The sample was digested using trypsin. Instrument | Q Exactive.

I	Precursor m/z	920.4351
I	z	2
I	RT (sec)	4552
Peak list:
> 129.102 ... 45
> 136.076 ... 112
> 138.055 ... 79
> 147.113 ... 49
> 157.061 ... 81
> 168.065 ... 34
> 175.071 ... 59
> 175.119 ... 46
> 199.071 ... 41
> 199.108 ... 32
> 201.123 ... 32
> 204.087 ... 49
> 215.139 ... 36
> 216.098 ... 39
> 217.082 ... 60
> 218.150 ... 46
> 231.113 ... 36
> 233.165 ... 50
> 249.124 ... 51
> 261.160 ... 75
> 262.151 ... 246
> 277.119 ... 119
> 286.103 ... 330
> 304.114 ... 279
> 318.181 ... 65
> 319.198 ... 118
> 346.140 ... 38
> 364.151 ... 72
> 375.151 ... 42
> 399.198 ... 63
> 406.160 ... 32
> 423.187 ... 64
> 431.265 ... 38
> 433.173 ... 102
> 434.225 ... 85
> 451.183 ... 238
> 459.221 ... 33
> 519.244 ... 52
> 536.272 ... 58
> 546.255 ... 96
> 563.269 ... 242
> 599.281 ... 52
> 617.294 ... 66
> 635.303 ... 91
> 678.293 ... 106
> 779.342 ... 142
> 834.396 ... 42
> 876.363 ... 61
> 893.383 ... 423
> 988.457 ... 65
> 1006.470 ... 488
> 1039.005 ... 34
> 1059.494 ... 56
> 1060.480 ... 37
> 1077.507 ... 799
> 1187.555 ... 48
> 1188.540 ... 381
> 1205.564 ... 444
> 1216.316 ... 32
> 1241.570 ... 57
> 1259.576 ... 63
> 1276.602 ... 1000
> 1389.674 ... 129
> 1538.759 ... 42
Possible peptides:
* SSEFLAQALNTDEDTAK	very strong, 99%
Formula: C77H122N20O32
Precursor error: +1.2 ppm
Intensity explained: 84%
Cleavages seen: 15 of 16
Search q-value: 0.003
Precursor neutral mass: 1838.856 Da
Order not shown by the fragments: none
Explained peaks:
m/z 129.102: y_1-18
m/z 147.113: y_1
m/z 157.061: b_2-18
m/z 175.071: b_2
m/z 199.071: internal SE-18
m/z 201.123: y_2-17
m/z 216.098: internal NT
m/z 217.082: internal SE
m/z 218.150: y_2
m/z 233.165: internal FL-28
m/z 249.124: internal EF-28
m/z 261.160: internal FL
m/z 277.119: internal EF
m/z 286.103: b_3-18
m/z 304.114: b_3
m/z 319.198: y_3
m/z 346.140: internal SEF-18
m/z 364.151: internal SEF
m/z 423.187: a_4
m/z 433.173: b_4-18
m/z 434.225: y_4
m/z 451.183: b_4
m/z 546.255: b_5-18
m/z 563.269: y_5
m/z 617.294: b_6-18
m/z 635.303: b_6
m/z 678.293: y_6
m/z 779.342: y_7
m/z 834.396: b_8
m/z 876.363: y_8-17
m/z 893.383: y_8
m/z 988.457: y_9-18
m/z 1006.470: y_9
m/z 1059.494: y_10-18
m/z 1060.480: y_10-17
m/z 1077.507: y_10
m/z 1187.555: y_11-18
m/z 1188.540: y_11-17
m/z 1205.564: y_11
m/z 1276.602: y_12
m/z 1389.674: y_13